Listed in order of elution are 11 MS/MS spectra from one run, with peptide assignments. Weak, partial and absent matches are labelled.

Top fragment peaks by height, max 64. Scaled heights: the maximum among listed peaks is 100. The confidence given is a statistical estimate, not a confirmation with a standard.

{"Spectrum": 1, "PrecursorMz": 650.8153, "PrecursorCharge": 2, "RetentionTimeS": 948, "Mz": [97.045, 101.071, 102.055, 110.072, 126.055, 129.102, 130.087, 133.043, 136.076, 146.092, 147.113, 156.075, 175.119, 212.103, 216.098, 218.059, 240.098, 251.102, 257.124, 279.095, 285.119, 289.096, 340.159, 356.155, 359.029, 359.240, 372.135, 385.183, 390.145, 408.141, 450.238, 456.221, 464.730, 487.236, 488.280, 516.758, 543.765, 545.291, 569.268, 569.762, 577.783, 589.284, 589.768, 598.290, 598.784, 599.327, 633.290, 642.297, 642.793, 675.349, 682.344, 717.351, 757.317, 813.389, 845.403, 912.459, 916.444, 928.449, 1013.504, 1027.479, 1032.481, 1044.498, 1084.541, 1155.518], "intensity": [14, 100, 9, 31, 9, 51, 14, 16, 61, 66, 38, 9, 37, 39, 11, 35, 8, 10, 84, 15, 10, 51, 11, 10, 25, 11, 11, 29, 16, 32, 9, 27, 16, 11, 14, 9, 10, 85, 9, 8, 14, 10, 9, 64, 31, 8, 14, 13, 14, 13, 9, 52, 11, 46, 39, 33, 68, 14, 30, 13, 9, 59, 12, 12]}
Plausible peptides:
1) [+57.0215]-AQQAQGGDEAIR - moderate, 70%
Annotation:
- a1, 101.071
- imm. E, 102.055
- y1, 175.119
- b2-NH3, 240.098
- b2, 257.124
- y3, 359.240
- b3, 385.183
- b4, 456.221
- y4, 488.280
- y11-H2O++, 577.783
- parent-NH3++, 642.297
- parent-NH3++ M+1, 642.793
- y7, 717.351
- y8, 845.403
- y9, 916.444
- y10-NH3, 1027.479
- y10, 1044.498

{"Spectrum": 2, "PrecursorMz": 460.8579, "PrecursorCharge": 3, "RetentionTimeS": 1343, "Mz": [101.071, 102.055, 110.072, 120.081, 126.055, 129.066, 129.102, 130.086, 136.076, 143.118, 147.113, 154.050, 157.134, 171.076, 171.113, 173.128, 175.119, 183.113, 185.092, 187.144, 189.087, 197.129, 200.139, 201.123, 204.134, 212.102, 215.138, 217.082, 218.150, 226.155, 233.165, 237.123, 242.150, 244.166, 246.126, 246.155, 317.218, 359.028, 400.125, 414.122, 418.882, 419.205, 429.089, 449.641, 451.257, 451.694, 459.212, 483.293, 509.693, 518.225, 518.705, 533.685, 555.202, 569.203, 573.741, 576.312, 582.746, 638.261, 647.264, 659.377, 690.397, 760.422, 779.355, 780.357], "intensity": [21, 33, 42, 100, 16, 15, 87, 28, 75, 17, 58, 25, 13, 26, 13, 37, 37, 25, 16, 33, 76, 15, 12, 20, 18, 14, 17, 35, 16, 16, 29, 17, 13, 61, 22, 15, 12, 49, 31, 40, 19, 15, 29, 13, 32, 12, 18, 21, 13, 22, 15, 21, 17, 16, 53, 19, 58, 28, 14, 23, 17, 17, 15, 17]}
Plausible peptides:
1) SEEDAQEAPAAPK + a calcium ion in place of two protons (+37.947 Da) (site open) - high, 90%
Taxon: Giardia intestinalis
Annotation:
- imm. Q, 101.071
- imm. E, 102.055
- y1-H2O, 129.102
- y1-NH3, 130.086
- y1, 147.113
- a2, 189.087
- b2, 217.082
- y2-H2O, 226.155
- y5++, 242.150
- y2, 244.166
- y5, 483.293
- y10++, 518.225
- y11-H2O++, 573.741
- y11++, 582.746
- y12-H2O++, 638.261
- y12++, 647.264

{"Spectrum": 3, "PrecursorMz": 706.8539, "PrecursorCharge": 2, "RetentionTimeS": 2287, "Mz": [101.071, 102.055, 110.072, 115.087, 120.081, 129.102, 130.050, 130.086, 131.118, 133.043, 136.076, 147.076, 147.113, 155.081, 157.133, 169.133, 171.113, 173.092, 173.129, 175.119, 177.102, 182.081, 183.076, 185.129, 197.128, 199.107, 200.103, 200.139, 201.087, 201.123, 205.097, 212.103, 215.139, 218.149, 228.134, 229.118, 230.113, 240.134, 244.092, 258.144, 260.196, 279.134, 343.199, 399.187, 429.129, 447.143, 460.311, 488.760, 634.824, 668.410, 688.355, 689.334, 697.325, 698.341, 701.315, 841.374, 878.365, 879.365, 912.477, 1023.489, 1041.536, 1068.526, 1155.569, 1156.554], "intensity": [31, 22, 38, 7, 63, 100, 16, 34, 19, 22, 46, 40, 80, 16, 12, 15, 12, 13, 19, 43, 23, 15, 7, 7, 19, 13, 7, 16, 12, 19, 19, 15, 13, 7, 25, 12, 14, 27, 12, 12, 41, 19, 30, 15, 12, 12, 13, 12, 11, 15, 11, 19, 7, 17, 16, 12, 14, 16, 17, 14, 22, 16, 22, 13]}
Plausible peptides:
1) GSLNEN[+0.9840]EHASILK - high, 95%
Taxon: Giardia intestinalis
Annotation:
- imm. E, 102.055
- imm. H, 110.072
- y1-H2O, 129.102
- y1-NH3, 130.086
- y1, 147.113
- b3-H2O, 240.134
- b3, 258.144
- y2, 260.196
- y4, 460.311
- y11++, 634.824
- y6, 668.410
- parent-NH3++, 698.341
- y8, 912.477
- y9, 1041.536
- y10, 1155.569

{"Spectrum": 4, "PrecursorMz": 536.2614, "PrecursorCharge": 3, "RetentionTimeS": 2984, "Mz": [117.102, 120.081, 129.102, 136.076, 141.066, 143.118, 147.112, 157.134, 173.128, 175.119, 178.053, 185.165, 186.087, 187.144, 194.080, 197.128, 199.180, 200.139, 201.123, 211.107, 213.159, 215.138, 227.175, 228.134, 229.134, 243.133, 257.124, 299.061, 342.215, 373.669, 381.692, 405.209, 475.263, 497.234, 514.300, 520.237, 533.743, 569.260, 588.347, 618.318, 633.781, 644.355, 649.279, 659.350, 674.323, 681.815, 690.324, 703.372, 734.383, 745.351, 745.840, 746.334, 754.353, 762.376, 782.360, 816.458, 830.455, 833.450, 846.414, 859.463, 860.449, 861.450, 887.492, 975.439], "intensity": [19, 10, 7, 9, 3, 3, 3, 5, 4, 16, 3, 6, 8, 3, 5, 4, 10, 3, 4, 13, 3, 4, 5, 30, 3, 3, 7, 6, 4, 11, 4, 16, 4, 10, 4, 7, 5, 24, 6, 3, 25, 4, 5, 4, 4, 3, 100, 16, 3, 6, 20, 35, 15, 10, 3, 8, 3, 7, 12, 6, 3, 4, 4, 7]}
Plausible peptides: not identified

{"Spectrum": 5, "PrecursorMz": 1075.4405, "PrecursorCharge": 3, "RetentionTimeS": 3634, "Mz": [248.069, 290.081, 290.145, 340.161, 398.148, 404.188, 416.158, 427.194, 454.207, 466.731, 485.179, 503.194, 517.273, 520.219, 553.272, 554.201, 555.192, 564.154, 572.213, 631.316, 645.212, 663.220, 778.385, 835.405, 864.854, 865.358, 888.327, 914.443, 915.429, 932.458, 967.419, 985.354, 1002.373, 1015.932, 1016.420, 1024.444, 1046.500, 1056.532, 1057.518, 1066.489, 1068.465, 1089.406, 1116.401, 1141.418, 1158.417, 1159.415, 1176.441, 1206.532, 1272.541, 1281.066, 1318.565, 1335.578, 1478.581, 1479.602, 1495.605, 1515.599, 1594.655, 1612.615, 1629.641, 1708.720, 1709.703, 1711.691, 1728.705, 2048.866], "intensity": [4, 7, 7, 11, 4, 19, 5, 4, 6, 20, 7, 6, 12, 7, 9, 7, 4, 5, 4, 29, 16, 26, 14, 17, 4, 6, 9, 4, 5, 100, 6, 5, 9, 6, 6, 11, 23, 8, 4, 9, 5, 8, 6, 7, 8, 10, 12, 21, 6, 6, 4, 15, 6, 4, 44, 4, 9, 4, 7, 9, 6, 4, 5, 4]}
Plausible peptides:
1) SC[+57.0215]GPTC[+57.0215]PQNSSPNQNVC[+57.0215]EC[+57.0215]NPGFNLNDR with an M+1 precursor - very high, 99%
Annotation:
- b2, 248.069
- int(C[+57.0215]E), 290.081
- y2, 290.145
- int(PQN), 340.161
- y3, 404.188
- int(C[+57.0215]GPT), 416.158
- int(PQNS), 427.194
- int(PNQN), 454.207
- y8++, 466.731
- b5-H2O, 485.179
- b5, 503.194
- y4, 517.273
- int(PNQNV), 553.272
- int(C[+57.0215]EC[+57.0215]N), 564.154
- y5, 631.316
- b6-H2O, 645.212
- b6, 663.220
- y6, 778.385
- y7, 835.405
- b8, 888.327
- y8-H2O, 914.443
- y8-NH3, 915.429
- y8, 932.458
- b9-NH3, 985.354
- b9, 1002.373
- y17-NH3++, 1015.932
- y17++, 1024.444
- y9, 1046.500
- b10, 1089.406
- b11-H2O, 1158.417
- b11-NH3, 1159.415
- b11, 1176.441
- y10, 1206.532
- y22-NH3++, 1272.541
- y22++, 1281.066
- y11-NH3, 1318.565
- y11, 1335.578
- y12-NH3, 1478.581
- y26-H2O++, 1479.602
- y12, 1495.605
- b14, 1515.599
- y13, 1594.655
- b15-NH3, 1612.615
- b15, 1629.641
- y14, 1708.720
- b16-NH3, 1711.691
- b16, 1728.705

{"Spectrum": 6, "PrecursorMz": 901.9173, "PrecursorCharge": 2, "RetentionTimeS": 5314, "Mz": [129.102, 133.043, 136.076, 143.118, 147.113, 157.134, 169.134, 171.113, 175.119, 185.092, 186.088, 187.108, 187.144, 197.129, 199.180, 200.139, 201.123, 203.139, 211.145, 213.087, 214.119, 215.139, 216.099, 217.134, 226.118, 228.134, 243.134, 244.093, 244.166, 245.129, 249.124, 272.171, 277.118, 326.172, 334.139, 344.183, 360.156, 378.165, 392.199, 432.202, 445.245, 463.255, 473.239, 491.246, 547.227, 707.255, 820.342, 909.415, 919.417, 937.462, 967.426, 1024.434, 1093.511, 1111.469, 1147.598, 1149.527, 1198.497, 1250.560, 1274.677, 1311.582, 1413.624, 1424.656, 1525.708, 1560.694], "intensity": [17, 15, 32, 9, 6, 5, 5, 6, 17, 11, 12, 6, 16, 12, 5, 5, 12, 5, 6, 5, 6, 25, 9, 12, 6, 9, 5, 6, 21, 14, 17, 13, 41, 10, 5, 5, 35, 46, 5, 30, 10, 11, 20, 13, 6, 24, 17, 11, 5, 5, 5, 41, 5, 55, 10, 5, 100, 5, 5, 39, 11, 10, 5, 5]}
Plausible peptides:
1) FETLLSSGFIC[+57.0215]DC[+57.0215]PR with an M+1 precursor - very high, 99%
Taxon: Giardia intestinalis
Annotation:
- imm. C(cam), 133.043
- y1, 175.119
- int(TL-CO), 187.144
- int(TL-H2O), 197.129
- int(LS), 201.123
- int(TL), 215.139
- a2, 249.124
- y2, 272.171
- b2, 277.118
- int(ETL-H2O), 326.172
- int(ETL), 344.183
- b3-H2O, 360.156
- b3, 378.165
- y3, 432.202
- a4, 463.255
- b4-H2O, 473.239
- b4, 491.246
- y4, 547.227
- y5, 707.255
- y6, 820.342
- y8, 1024.434
- y9, 1111.469
- y10, 1198.497
- y11, 1311.582
- y12, 1424.656
- y13, 1525.708

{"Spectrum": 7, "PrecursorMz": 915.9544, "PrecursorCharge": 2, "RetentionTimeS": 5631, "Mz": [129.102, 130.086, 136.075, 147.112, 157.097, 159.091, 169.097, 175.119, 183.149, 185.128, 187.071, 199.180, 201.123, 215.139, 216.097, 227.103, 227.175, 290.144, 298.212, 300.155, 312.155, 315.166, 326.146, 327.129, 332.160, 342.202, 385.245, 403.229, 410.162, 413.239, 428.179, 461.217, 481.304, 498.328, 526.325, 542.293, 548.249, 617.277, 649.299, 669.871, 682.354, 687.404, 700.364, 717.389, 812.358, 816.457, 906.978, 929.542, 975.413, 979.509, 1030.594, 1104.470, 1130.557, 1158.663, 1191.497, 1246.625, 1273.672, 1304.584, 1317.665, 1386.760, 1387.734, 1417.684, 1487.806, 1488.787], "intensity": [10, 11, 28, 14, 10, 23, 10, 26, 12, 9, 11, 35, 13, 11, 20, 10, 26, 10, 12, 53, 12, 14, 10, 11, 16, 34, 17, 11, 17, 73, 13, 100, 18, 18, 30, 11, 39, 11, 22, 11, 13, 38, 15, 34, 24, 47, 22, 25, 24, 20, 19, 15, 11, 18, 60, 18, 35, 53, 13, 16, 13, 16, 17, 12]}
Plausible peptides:
1) LLDALLSEYYTSPGC[+57.0215]K with an M+1 precursor - very high, 99%
Taxon: Giardia intestinalis
Annotation:
- y1-H2O, 129.102
- y1-NH3, 130.086
- imm. Y, 136.075
- y1, 147.112
- int(AL), 185.128
- int(DA), 187.071
- a2, 199.180
- int(LS), 201.123
- b2, 227.175
- int(ALL), 298.212
- int(LDA), 300.155
- b3, 342.202
- a4, 385.245
- b4, 413.239
- int(YYT), 428.179
- y4, 461.217
- a5, 498.328
- b5, 526.325
- y5, 548.249
- y6, 649.299
- y7, 812.358
- y8, 975.413
- y9, 1104.470
- y10, 1191.497
- y11, 1304.584

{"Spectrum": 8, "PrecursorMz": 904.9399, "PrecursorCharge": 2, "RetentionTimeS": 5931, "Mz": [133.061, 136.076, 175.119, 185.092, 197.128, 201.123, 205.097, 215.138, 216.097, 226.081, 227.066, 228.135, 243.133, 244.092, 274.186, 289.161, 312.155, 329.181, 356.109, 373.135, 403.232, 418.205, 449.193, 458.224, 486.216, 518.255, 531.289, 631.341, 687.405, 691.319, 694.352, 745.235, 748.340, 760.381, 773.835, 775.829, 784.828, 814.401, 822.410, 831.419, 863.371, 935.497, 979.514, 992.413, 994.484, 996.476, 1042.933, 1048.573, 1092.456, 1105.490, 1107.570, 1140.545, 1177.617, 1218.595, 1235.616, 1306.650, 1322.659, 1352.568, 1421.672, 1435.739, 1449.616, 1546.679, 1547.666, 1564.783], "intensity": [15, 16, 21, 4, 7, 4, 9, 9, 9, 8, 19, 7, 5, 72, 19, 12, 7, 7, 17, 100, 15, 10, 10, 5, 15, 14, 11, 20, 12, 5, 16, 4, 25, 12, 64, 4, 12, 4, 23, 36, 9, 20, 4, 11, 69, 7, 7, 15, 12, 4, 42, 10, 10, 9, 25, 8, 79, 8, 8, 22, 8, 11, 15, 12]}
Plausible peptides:
1) DQEISQLYAELDEVR with an M+1 precursor - very high, 99%
Taxon: Giardia intestinalis
Annotation:
- imm. Y, 136.076
- y1, 175.119
- int(IS), 201.123
- int(EI-CO), 215.138
- a2, 216.097
- b2-H2O, 226.081
- b2-NH3, 227.066
- int(EI), 243.133
- b2, 244.092
- y2, 274.186
- int(ISQ), 329.181
- b3-NH3, 356.109
- b3, 373.135
- y3, 403.232
- a4, 458.224
- b4, 486.216
- y4, 518.255
- y5, 631.341
- y6, 760.381
- b7, 814.401
- y7, 831.419
- y8, 994.484
- y9, 1107.570
- y10-NH3, 1218.595
- y10, 1235.616
- y11, 1322.659
- y12, 1435.739
- y13, 1564.783

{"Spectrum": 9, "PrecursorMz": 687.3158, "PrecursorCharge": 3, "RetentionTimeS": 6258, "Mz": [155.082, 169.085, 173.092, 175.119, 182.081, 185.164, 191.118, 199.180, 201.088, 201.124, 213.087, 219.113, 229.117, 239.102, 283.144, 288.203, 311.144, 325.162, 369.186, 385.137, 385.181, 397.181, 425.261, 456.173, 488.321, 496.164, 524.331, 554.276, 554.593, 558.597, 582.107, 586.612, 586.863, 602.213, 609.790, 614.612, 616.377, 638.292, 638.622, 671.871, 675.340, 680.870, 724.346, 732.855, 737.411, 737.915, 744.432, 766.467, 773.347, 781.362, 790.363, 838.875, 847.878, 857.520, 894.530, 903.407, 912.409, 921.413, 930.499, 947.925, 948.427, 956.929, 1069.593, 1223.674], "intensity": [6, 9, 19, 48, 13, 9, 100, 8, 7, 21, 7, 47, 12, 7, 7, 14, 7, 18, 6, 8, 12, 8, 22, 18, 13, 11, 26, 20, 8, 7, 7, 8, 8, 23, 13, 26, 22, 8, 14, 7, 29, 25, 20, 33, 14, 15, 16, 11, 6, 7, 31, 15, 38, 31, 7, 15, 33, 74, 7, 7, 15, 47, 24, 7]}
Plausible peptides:
1) FAFDDDLEPDLQQSLLR plus a calcium ion in place of two protons (+37.947 Da), site not determined - high, 90%
Taxon: Giardia intestinalis
Annotation:
- y1, 175.119
- a2, 191.118
- int(SL), 201.124
- int(PD), 213.087
- b2, 219.113
- int(DL), 229.117
- y2, 288.203
- y4, 488.321
- y10-H2O++, 609.790
- y15+++, 614.612
- y5, 616.377
- y16+++, 638.292
- y16+++ M+1, 638.622
- y11++, 675.340
- y12-NH3++, 724.346
- y12++, 732.855
- y6, 744.432
- y13-H2O++, 781.362
- y13++, 790.363
- y14-H2O++, 838.875
- y14++, 847.878
- y7, 857.520
- y15-H2O++, 912.409
- y15++, 921.413
- y16-H2O++, 947.925
- y16-NH3++, 948.427
- y16++, 956.929
- y9, 1069.593

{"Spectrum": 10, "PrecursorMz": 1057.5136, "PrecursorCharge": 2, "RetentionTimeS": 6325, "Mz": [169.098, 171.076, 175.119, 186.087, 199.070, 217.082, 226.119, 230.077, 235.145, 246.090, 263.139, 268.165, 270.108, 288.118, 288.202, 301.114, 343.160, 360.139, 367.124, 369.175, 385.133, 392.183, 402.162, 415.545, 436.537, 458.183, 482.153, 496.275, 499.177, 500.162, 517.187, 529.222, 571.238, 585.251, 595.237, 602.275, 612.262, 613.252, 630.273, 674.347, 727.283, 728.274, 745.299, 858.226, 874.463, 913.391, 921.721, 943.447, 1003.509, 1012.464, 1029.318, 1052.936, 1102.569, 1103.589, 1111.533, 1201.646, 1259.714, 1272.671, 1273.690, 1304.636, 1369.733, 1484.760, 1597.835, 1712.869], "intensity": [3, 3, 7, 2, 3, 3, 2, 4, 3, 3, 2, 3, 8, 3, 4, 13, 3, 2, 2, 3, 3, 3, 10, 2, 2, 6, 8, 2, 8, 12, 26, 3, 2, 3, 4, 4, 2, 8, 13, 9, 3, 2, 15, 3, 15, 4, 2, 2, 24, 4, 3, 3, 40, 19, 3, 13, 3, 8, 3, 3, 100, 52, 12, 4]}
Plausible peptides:
1) N[+0.9840]TANDIDPAVVESLQEELR - high, 95%
Annotation:
- int(PA), 169.098
- y1, 175.119
- int(AN), 186.087
- b2-H2O, 199.070
- b2, 217.082
- int(ND), 230.077
- int(PAV), 268.165
- b3-H2O, 270.108
- b3, 288.118
- y2, 288.202
- int(AND), 301.114
- int(NDI), 343.160
- b4-NH3, 385.133
- b4, 402.162
- int(PAVVE), 496.275
- b5-H2O, 499.177
- b5-NH3, 500.162
- b5, 517.187
- a6, 602.275
- b6-H2O, 612.262
- b6-NH3, 613.252
- b6, 630.273
- y5, 674.347
- b7-H2O, 727.283
- b7-NH3, 728.274
- b7, 745.299
- y7, 874.463
- b9, 913.391
- y8, 1003.509
- b10, 1012.464
- y9, 1102.569
- b11, 1111.533
- y10, 1201.646
- y11, 1272.671
- y12, 1369.733
- y13, 1484.760
- y14, 1597.835
- y15, 1712.869

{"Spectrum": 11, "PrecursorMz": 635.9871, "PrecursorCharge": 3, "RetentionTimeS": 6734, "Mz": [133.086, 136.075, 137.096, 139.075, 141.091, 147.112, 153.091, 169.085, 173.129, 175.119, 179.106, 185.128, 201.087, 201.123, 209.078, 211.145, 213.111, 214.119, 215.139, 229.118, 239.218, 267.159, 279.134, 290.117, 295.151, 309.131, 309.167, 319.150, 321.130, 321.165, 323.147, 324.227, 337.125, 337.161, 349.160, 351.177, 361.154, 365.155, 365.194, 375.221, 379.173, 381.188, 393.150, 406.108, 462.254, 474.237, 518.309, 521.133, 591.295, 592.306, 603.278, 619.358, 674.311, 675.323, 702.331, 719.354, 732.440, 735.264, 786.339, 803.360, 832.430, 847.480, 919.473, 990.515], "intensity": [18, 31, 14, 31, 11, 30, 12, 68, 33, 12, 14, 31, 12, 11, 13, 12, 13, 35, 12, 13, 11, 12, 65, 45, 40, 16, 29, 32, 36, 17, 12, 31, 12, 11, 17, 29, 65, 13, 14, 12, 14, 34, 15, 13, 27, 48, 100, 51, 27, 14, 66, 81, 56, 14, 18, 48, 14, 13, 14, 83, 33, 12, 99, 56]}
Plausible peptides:
1) [+57.0215]-TMALEAEIASLQESLDK - moderate, 65%
2) TM[+57.0215]ALEAEIASLQESLDK - very low, 5%
Localization is not certain.
Annotation, assuming the first:
- y1, 147.112
- b2, 290.117
- y6-H2O++, 351.177
- b3, 361.154
- y3, 375.221
- y4, 462.254
- b4, 474.237
- y5, 591.295
- b5, 603.278
- b6, 674.311
- y6-NH3, 702.331
- y6, 719.354
- b7, 803.360
- y7, 832.430
- y8, 919.473
- y9, 990.515

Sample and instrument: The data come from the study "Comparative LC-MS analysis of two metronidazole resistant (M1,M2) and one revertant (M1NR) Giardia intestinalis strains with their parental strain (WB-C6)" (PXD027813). Sampled organism(s): Giardia lamblia ATCC 50803. Proteomic comparison of two UV-mutagenesis-derived, in vitro selected metronidazole-resistant Giardia intestinalis lines (M1, M2) and a spontaneous sensitive revertant (M1NR) with their parental line WB-C6, to find changes underlying metronidazole resistance. Four replicates per line were grown without metronidazole; M1 was also grown with 20 µM metronidazole. Experimental condition: material: trophozoite cells; medium: TYI-S-33; strain: WB-C6; genotype: parental, metronidazole sensitive. For digestion, trypsin was used. The fragmentation method was HCD, and the measurements were made on Q Exactive Plus.